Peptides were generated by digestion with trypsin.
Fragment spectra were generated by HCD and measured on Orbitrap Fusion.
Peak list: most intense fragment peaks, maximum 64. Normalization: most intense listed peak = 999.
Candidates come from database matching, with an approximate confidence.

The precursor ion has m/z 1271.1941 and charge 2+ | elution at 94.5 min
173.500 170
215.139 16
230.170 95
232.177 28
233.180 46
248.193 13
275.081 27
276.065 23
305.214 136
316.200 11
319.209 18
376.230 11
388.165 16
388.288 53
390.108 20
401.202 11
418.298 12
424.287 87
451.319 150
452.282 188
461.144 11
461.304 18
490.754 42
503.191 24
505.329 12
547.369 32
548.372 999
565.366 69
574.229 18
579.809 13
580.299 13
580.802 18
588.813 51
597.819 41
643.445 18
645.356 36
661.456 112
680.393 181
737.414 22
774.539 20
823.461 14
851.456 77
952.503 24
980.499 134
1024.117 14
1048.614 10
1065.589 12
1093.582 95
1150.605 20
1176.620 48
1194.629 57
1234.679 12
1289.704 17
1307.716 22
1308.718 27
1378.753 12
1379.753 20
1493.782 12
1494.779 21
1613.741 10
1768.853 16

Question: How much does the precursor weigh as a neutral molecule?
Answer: Neutral mass = 2 × (m/z − 1.00728) = 2540.374 Da.

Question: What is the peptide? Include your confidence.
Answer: [TMTpro]-FLDGNELTLADC[Carbamidomethyl]NLLPK[TMTpro] (prob. 99%)

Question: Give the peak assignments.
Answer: 451.319 y1+ +K[TMTpro] | 548.372 y2+ +P | 661.456 y3+ +L | 774.539 y4+ +L | 1048.614 y6+ +C[Carbamidomethyl]N | 1234.679 y8+ +AD | 452.282 b1+ +[TMTpro]-F | 565.366 b2+ +L | 680.393 b3+ +D | 737.414 b4+ +G | 851.456 b5+ +N | 980.499 b6+ +E | 1093.582 b7+ +L | 1194.629 b8+ +T | 1307.716 b9+ +L | 1378.753 b10+ +A | 1493.782 b11+ +D | 643.445 y3-H2O+ | 1176.620 b8-H2O+ | 1289.704 b9-H2O+ | 424.287 a1+ | 823.461 a5+ | 952.503 a6+ | 1065.589 a7+ | 215.139 int LT | 275.081 int C[Carbamidomethyl]N | 276.065 int DC[Carbamidomethyl] | 388.165 int C[Carbamidomethyl]NL | 390.108 int DC[Carbamidomethyl]N | 401.202 int TLAD | 461.144 int ADC[Carbamidomethyl]N | 503.191 int DC[Carbamidomethyl]NL | 305.214 intact tag | 1308.718 b9+ isotope | 1494.779 b11+ isotope

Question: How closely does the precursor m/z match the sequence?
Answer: The calculated value is m/z 1271.1976, and the resulting error is -2.7 ppm.

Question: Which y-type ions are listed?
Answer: y1, y2, y3, y4, y6 and y8.

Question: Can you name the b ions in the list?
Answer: b1, b2, b3, b4, b5, b6, b7, b8, b9, b10 and b11.

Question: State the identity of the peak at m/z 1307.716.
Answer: The ion b9+ accounts for m/z 1307.716: the first 9 residues (FLDGNELTL), charge 1+.